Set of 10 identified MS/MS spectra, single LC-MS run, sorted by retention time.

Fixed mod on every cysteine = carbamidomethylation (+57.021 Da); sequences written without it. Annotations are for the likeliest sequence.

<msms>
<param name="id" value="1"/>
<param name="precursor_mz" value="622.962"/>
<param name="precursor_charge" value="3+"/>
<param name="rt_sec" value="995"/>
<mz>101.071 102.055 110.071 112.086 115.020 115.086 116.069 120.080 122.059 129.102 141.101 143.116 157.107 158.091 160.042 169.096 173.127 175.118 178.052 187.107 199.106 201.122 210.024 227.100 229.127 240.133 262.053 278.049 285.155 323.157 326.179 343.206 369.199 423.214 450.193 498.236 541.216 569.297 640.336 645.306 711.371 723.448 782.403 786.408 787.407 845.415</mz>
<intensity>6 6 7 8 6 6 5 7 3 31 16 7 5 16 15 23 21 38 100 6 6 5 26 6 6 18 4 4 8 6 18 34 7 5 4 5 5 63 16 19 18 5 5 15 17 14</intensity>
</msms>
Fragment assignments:
175.12 y1 +R
343.21 y3 +PA
569.30 y5 +PE
285.16 y5 2+
640.34 y6 +A
711.37 y7 +A
782.40 y8 +A
187.11 b2 +VS
157.11 y1-H2O
158.09 y1-NH3
229.13 y2-NH3
326.18 y3-NH3
169.10 b2-H2O
240.13 b3-H2O
199.11 internal PE-CO
227.10 internal PE
541.22 internal PAEAGD
102.06 imm. E
112.09 imm. R-NH3
Peptide: VSAPAEAGDSEAAAAPEPAR (0.90)
Taxon: Streptomyces coelicolor

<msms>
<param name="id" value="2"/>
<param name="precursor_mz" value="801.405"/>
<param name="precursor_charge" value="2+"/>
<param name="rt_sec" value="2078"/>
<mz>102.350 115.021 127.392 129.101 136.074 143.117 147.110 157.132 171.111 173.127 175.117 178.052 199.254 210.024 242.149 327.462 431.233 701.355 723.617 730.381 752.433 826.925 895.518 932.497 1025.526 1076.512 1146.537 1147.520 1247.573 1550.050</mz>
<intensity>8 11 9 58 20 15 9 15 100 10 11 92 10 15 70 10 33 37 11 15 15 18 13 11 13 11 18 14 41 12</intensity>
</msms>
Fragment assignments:
175.12 y1 +R
431.23 y4 +QGA
730.38 y7 +AID
1146.54 y11
1247.57 y12 +T
171.11 b2 +VA
242.15 b3 +A
143.12 a2
Peptide: VAAITSDDVAIDQGAR (0.90)
Taxon: Streptomyces coelicolor

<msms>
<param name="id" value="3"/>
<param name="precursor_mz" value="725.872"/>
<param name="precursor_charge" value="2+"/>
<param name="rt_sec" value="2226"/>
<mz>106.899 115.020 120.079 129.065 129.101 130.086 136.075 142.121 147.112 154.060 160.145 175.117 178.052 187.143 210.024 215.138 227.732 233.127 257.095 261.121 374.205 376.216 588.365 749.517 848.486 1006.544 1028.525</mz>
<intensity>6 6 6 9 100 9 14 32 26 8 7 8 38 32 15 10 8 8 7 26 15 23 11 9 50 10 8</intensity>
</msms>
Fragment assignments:
147.11 y1 +K
376.22 y4 +AGT
588.37 y6 +LV
848.49 y8 +PY
1006.54 y10 +GT
215.14 b2 +IT
129.10 y1-H2O
130.09 y1-NH3
187.14 a2
374.21 internal PYL
136.08 imm. Y
Peptide: ITDDGTPYLVAGTK (0.90)
Taxon: Streptomyces coelicolor

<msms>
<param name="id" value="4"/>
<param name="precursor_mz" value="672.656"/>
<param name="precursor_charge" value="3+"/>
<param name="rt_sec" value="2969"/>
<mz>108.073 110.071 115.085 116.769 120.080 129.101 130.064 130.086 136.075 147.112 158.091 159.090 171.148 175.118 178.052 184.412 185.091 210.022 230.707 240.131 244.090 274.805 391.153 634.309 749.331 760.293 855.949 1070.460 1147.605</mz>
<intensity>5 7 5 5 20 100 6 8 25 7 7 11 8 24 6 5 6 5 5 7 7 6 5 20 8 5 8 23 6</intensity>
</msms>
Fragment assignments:
175.12 y1 +R
634.31 y5
749.33 y6 +D
1070.46 y9 +GTY
158.09 y1-NH3
120.08 imm. F
136.08 imm. Y
159.09 imm. W
Peptide: KFQDAVEKGTYDAWAMR (0.90)
Taxon: Streptomyces coelicolor

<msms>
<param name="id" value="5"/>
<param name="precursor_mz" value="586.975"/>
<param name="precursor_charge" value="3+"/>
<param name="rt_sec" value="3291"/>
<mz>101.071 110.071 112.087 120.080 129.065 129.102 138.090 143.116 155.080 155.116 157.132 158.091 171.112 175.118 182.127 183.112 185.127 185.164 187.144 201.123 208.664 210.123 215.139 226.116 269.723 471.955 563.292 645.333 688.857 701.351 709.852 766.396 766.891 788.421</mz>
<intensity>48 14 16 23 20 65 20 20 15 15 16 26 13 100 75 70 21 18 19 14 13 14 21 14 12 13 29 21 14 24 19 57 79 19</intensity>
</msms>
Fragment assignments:
175.12 y1 +R
563.29 y5
645.33 y11 2+
709.85 y12 2+ +E
766.40 y13 2+ +L
158.09 y1-NH3
210.12 b2-H2O
101.07 a1
112.09 imm. R-NH3
766.89 y13 2+ 13C
Peptide: QVLEERAEQLAVSMR (0.90)
Taxon: Streptomyces coelicolor

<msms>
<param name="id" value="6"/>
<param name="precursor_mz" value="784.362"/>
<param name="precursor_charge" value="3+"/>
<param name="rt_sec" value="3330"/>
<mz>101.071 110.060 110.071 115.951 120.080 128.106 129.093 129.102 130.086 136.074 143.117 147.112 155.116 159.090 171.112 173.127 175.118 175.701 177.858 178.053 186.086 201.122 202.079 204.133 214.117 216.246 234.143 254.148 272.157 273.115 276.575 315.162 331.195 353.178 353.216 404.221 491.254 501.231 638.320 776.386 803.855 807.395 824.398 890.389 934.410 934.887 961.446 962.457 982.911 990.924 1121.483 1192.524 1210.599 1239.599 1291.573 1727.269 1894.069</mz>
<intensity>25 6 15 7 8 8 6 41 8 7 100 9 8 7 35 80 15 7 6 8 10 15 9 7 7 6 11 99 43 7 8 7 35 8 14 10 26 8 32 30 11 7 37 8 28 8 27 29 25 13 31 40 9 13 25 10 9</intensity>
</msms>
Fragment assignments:
175.12 y1 +R
404.22 y3 +TQ
491.25 y4 +S
638.32 y5 +F
824.40 y6 +W
961.45 y7 +H
1121.48 y8 +C
1192.52 y9 +A
890.39 y15 2+
990.92 y17 2+ +NS
171.11 b2 +GI
272.16 b3 +T
254.15 b3-H2O
353.22 b4-H2O
143.12 a2
173.13 internal TV-CO
186.09 internal GQ
201.12 internal TV
202.08 internal NS
214.12 internal VN
273.12 internal SGQ
315.16 internal TVN
101.07 imm. Q
110.07 imm. H
120.08 imm. F
159.09 imm. W
962.46 y7 13C
Peptide: GITVNSSSGQEVACHWFSTQR (0.99)
Taxon: Streptomyces coelicolor

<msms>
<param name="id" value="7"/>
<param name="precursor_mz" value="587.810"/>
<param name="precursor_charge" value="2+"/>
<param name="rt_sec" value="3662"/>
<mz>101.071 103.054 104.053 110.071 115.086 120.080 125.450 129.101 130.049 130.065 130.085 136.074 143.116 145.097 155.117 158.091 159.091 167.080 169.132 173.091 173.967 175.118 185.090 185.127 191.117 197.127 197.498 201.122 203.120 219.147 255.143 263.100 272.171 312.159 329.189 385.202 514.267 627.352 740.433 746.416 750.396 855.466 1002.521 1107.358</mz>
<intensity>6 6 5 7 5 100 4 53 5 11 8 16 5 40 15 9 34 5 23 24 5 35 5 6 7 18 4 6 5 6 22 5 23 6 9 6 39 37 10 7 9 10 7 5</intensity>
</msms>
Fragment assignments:
175.12 y1 +R
272.17 y2 +P
514.27 y5 +GGQ
627.35 y6 +L
740.43 y7 +L
855.47 y8 +D
1002.52 y9 +F
173.09 b2 +TA
158.09 y1-NH3
255.14 y2-NH3
145.10 a2
263.10 internal FD
101.07 imm. Q
120.08 imm. F
Peptide: TAFDLLGGQPR (0.99)
Taxon: Streptomyces coelicolor

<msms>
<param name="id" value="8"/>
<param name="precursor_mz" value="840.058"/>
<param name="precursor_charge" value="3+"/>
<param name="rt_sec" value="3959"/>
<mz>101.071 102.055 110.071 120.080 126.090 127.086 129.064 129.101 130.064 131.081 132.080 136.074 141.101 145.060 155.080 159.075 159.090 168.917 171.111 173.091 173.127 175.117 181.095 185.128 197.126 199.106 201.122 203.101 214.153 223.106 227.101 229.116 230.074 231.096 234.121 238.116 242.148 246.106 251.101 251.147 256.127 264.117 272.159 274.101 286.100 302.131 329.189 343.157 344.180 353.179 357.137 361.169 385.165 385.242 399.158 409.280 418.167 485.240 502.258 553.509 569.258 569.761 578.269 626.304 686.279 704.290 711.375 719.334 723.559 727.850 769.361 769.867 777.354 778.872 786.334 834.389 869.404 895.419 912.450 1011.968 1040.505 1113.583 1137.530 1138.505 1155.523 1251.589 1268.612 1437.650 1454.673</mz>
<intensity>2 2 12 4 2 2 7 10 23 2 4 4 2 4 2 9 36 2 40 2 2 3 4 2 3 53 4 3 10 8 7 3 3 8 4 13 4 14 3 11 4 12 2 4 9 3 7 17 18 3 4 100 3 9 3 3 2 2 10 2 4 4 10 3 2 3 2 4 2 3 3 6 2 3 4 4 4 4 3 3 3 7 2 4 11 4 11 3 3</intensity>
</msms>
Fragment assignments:
264.12 y3 +TGS
361.17 y4 +P
242.15 b2 +QI
912.45 b8
1040.51 b9 +Q
1155.52 b10 +D
578.27 b10 2+
1268.61 b11 +L
727.85 b12 2+ +W
145.06 y2-H2O
246.11 y3-H2O
343.16 y4-H2O
353.18 b3-NH3
895.42 b8-NH3
1137.53 b10-H2O
1138.51 b10-NH3
569.26 b10-H2O 2+
569.76 b10-NH3 2+
1251.59 b11-NH3
719.33 b12-NH3 2+
769.36 b13-H2O 2+
769.87 b13-NH3 2+
869.40 b15-H2O 2+
101.07 a1
214.15 a2
131.08 internal TG-CO
155.08 internal AT-H2O
159.08 internal TG
171.11 internal PT-CO
173.09 internal AT
181.10 internal PT-H2O
197.13 internal VP
199.11 internal PT
201.12 internal DL-CO
203.10 internal TE-CO
229.12 internal DL
231.10 internal TE
238.12 internal PTG-H2O
256.13 internal PTG
302.13 internal TEA
485.24 internal RAEQ
102.06 imm. E
159.09 imm. W
Peptide: QIQADRAEQDLWTEATDSVPTGS (0.90)
Taxon: Streptomyces coelicolor

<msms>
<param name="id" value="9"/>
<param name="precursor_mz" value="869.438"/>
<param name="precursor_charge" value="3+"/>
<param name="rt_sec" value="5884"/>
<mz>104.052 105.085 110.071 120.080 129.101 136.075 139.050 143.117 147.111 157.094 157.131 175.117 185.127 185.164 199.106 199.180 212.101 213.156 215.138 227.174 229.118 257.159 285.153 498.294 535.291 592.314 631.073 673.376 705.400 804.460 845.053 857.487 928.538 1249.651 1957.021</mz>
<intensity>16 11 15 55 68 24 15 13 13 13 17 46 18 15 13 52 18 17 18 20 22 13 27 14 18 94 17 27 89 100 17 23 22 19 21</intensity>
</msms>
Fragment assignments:
175.12 y1 +R
535.29 y4 +FNV
592.31 y5 +G
705.40 y6 +I
804.46 y7 +V
157.09 b2 +GV
285.15 b4 +GA
257.16 y2-NH3
129.10 a2
157.13 internal LA-CO
185.13 internal LA
185.16 internal IV-CO
213.16 internal IV
229.12 internal DI
104.05 imm. M
120.08 imm. F
Peptide: GVGAVTESDIDLAMGSDAIVIGFNVR (0.90)
Taxon: Streptomyces coelicolor

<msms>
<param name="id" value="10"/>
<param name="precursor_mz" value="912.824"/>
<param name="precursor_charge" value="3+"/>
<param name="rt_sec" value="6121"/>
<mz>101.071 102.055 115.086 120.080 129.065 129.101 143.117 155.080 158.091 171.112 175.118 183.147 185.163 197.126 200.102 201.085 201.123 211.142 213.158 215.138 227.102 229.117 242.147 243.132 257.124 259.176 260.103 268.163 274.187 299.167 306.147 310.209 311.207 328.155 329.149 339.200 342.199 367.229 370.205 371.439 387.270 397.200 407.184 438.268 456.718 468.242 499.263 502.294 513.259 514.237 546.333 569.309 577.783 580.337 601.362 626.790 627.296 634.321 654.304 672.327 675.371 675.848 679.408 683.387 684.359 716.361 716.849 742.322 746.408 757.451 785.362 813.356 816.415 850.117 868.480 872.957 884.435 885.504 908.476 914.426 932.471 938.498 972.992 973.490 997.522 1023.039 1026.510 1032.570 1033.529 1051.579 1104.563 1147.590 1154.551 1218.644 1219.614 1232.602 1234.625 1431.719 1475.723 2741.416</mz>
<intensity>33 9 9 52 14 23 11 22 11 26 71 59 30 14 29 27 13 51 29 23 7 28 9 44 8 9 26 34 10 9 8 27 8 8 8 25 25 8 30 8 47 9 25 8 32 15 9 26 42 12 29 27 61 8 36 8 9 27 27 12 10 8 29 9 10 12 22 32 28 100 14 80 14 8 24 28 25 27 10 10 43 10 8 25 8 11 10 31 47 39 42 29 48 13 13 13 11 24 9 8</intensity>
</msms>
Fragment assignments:
175.12 y1 +R
274.19 y2 +V
387.27 y3 +L
502.29 y4 +D
601.36 y5 +V
757.45 y7 +GV
885.50 y8 +Q
1032.57 y9 +F
1147.59 y10 +D
1218.64 y11 +A
1475.72 y14 +GAE
171.11 b2 +LG
242.15 b3 +A
370.21 b4 +Q
580.34 b6 +PL
679.41 b7 +V
938.50 b9 +MQ
1051.58 b10 +L
158.09 y1-NH3
243.13 y4-NH3 2+
342.20 y6-NH3 2+
868.48 y8-NH3
143.12 a2
257.12 internal GAQ
268.16 internal PIG
310.21 internal PLV
339.20 internal QPL
438.27 internal QPLV
468.24 internal PIGAE
569.31 internal PLVMQ
101.07 imm. Q
102.06 imm. E
120.08 imm. F
Peptide: LGAQPLVMQLPIGAEADFQGVVDLVR (0.99)
Taxon: Streptomyces coelicolor

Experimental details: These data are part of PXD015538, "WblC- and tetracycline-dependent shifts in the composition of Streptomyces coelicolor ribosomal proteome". The biological source of the sample is Streptomyces coelicolor A3(2). Sample details: strain: A3(2); material: 70S ribosome fraction; genotype: wild type; treatment: untreated. Protease: trypsin. Fragmentation by HCD; spectra measured on Q Exactive.